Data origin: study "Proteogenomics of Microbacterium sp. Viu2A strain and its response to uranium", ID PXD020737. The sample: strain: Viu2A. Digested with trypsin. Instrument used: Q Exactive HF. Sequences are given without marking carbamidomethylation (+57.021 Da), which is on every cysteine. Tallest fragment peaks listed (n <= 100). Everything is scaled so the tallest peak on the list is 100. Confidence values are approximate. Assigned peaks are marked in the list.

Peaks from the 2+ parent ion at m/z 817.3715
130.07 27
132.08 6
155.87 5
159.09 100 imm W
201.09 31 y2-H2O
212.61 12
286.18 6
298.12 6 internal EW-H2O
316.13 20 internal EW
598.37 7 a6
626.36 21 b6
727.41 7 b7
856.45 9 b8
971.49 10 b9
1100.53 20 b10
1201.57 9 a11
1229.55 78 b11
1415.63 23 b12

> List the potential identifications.
RTPASITEDEEWEA
Match confidence: very strong
Other contenders: none close

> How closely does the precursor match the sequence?
Calculated m/z 817.3706 implies an error of +1.0 ppm.

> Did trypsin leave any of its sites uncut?
Total missed: 1 (after R1).